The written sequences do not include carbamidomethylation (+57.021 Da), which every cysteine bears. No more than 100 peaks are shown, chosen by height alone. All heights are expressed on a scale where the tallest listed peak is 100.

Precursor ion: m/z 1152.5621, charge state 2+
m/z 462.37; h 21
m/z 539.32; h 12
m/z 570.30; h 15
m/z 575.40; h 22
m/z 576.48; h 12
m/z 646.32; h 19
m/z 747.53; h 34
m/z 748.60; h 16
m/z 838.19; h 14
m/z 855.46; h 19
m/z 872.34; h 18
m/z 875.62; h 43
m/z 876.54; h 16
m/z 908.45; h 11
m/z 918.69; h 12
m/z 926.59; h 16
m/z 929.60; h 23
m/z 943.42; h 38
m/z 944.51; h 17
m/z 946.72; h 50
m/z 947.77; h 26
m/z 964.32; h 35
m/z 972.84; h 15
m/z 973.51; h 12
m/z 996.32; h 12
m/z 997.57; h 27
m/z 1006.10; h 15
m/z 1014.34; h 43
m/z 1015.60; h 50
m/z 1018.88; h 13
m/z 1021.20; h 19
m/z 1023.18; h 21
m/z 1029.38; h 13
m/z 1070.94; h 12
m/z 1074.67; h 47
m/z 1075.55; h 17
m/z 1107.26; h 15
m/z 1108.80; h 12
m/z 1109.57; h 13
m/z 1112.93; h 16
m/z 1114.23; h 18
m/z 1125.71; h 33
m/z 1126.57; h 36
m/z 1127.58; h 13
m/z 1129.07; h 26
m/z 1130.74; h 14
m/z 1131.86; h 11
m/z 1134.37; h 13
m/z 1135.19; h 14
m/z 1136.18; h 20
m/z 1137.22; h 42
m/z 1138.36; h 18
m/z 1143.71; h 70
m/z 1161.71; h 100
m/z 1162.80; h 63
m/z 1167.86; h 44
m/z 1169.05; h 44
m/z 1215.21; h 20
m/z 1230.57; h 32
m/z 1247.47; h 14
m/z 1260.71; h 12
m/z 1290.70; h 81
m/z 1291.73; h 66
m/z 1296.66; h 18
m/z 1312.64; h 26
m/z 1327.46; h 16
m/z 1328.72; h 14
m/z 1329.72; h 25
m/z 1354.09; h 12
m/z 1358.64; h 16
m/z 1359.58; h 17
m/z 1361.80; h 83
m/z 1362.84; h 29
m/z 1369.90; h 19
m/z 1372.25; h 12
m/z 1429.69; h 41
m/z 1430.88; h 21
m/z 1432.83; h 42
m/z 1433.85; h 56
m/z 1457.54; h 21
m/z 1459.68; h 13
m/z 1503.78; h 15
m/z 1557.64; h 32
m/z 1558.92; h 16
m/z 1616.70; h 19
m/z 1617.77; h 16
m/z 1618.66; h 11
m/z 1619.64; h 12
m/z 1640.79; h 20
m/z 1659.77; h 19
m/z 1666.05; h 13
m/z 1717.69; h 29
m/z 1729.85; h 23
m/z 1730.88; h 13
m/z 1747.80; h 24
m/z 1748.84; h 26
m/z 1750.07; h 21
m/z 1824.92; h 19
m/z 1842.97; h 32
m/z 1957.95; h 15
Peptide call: DNITIDEAAAESQAQTALDSLK (secure)
Error: -1.4 ppm
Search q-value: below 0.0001
Neutral mass: 2303.110 Da
Peak identities:
1161.71,y11
1361.80,y13
1290.70,y12
1143.71,parent-H2O(2+)
1291.73,y12 iso1
1162.80,y11 iso1
946.72,y9
1074.67,y10
875.62,y8
1432.83,y14
1429.69,b14
943.42,b9
1126.57,b11-NH3
747.53,y7
1842.97,b18
1230.57,b12
1362.84,y13 iso1
997.57,b10-NH3
1748.84,y17 iso1
947.77,y9 iso1
1747.80,y17
1729.85,b17
929.60,y9-NH3
575.40,y5
1430.88,b14 iso1
462.37,y4
1640.79,b16-H2O
646.32,y6 or y12(2+)
1824.92,b18-H2O
855.46,b8-NH3
944.51,b9 iso1
1075.55,y10 iso1
748.60,y7 iso1
926.59,b9-NH3
1358.64,b13
876.54,y8 iso1
1503.78,y15
1957.95,b19
1127.58,b11-NH3 iso1
539.32,b5-H2O

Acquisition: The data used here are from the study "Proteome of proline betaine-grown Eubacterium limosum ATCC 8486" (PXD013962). Taxon: Eubacterium limosum. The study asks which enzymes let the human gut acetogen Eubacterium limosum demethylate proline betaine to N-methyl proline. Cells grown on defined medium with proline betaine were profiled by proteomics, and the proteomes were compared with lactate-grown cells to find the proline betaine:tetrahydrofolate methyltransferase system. Sample details: strain: ATCC 8486; material: cells; medium: defined medium with 50 mM proline betaine; treatment: growth substrate proline betaine. Proteins were digested with trypsin. Acquisition instrument: Orbitrap Fusion. Expect fragment mass errors of up to 0.5 m/z.